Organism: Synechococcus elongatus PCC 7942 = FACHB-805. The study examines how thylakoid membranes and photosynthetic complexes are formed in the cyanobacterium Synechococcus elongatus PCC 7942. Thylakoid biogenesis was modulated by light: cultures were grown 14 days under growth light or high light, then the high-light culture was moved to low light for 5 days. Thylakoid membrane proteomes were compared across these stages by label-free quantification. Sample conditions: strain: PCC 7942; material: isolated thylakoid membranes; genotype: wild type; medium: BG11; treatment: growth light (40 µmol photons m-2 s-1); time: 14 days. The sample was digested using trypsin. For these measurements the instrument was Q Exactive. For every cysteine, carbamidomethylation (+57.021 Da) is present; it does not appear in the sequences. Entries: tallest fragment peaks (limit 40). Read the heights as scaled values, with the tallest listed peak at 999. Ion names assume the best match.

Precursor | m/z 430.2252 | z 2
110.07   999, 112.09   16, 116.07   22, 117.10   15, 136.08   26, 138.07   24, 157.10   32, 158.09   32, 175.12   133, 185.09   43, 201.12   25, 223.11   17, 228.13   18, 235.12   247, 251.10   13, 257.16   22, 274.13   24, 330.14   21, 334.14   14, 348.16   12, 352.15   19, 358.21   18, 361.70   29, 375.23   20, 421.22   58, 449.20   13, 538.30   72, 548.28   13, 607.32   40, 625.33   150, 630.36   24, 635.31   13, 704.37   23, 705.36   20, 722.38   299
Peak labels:
175.12: y(1) +R
375.23: y(3) +TV
538.30: y(4) +Y
625.33: y(5) +S
722.38: y(6) +P
361.70: y(6) 2+
235.12: b(2) +HP
158.09: y(1)-NH3
257.16: y(2)-NH3
358.21: y(3)-NH3
607.32: y(5)-H2O
704.37: y(6)-H2O
705.36: y(6)-NH3
421.22: precursor-H2O 2+
157.10: int(PS-CO)
185.09: int(PS)
201.12: int(TV)
223.11: int(SY-CO)
251.10: int(SY)
330.14: int(PSY-H2O)
334.14: int(SYT-H2O)
348.16: int(PSY)
352.15: int(SYT)
449.20: int(PSYT)
110.07: H immonium
112.09: R-NH3 immonium
136.08: Y immonium
Peptide candidates:
* HPSYTVR - 99%
Theoretical neutral mass: 858.4348 Da | Matched intensity: 94% | Backbone bonds with an ion: 5 of 6 | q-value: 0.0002 | Protein: Transcriptional regulator AbrB (Synpcc7942_1969, Q31LS0) | Location: 71-77 | Observed mass: 858.436 Da | Order not shown by the fragments: T5-V6